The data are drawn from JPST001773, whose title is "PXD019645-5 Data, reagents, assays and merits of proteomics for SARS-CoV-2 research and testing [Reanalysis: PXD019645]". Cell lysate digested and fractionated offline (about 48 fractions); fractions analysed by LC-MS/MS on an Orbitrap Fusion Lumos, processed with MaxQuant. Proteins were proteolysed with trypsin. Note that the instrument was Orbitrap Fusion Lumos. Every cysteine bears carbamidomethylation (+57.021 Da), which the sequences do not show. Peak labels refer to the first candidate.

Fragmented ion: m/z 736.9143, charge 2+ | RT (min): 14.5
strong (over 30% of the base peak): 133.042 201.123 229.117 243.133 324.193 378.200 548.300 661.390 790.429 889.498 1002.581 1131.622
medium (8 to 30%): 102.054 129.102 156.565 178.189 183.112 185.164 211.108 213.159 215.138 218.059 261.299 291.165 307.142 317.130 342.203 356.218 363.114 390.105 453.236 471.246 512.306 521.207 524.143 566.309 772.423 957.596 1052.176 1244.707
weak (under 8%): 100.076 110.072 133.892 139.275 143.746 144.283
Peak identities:
m/z 889.50: y9
m/z 201.12: a2
m/z 790.43: y8
m/z 243.13: int LE
m/z 229.12: b2
m/z 1002.58: y10
m/z 548.30: y6
m/z 1131.62: y11
m/z 378.20: y4
m/z 661.39: y7
m/z 324.19: b3-H2O
m/z 471.25: b4
m/z 342.20: b3
m/z 213.16: int VL
m/z 185.16: int VL-CO
m/z 215.14: int LE-CO
m/z 1244.71: y12
m/z 291.17: y3
m/z 772.42: y8-H2O
m/z 566.31: y11 2+
m/z 129.10: y1-H2O
m/z 356.22: int LEI
m/z 211.11: b2-H2O
m/z 102.05: a1
m/z 453.24: b4-H2O
Candidates, best first: {"EVLEIVELGISGSK": "very strong"}
Modified residues: none; Molecular formula: C65H113N15O23; Theoretical neutral mass: 1471.8134 Da; Mass error: +0.5 ppm; Intensity explained: 76%; Bonds covered: 9 of 13; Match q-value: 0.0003; Order not fixed by the main ion series: E1-V2, G9-I10, G12-K14